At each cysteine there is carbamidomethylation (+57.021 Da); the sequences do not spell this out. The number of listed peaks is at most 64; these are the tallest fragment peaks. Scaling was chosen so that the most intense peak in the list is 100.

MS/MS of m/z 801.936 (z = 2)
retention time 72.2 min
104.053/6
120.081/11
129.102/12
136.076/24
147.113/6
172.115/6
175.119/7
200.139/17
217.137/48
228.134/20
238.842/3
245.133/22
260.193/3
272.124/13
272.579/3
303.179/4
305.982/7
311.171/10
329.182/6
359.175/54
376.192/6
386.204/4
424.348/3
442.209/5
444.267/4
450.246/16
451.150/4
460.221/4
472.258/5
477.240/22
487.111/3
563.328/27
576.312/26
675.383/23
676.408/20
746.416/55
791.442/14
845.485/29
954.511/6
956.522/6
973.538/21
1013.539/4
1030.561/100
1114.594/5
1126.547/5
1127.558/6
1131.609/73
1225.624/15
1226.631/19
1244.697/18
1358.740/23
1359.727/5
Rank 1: MINLTGQVAVVTGGSR (99%)
Mods: none
Chemical formula: C67H119N21O22S
Cleavages seen: 12 of 15
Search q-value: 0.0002
Protein: 3-oxoacyl-[acyl-carrier-protein] reductase (fabG, Q18B45)
Location: 1-16
Taxon: Clostridioides difficile
Stretches of unproven order: M1-I2, G13-S15
Matched peaks:
104.053/6 M immonium
120.081/11 unknown
129.102/12 unknown
136.076/24 unknown
147.113/6 unknown
172.115/6 unknown
175.119/7 y1+
200.139/17 int(IN-CO)
217.137/48 a2+
228.134/20 int(IN)
238.842/3 unknown
245.133/22 b2+
260.193/3 unknown
272.124/13 unknown
272.579/3 unknown
303.179/4 unknown
305.982/7 unknown
311.171/10 int(NLT-H2O)
329.182/6 int(NLT)
359.175/54 b3+
376.192/6 y4+
386.204/4 int(NLTG)
424.348/3 unknown
442.209/5 unknown
444.267/4 a4+
450.246/16 unknown
451.150/4 unknown
460.221/4 y5-NH3+
472.258/5 b4+
477.240/22 y5+
487.111/3 unknown
563.328/27 unknown
576.312/26 y6+
675.383/23 y7+
676.408/20 unknown
746.416/55 y8+
791.442/14 unknown
845.485/29 y9+
954.511/6 unknown
956.522/6 y10-NH3+
973.538/21 y10+
1013.539/4 y11-NH3+
1030.561/100 y11+
1114.594/5 y12-NH3+
1126.547/5 unknown
1127.558/6 unknown
1131.609/73 y12+
1225.624/15 unknown
1226.631/19 unknown
1244.697/18 y13+
1358.740/23 y14+
1359.727/5 unknown

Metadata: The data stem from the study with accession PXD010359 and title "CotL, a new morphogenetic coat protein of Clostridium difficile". Organism of origin: Clostridioides difficile 630. The proteins underwent trypsin digestion. Run on Q Exactive HF, fragmented with HCD.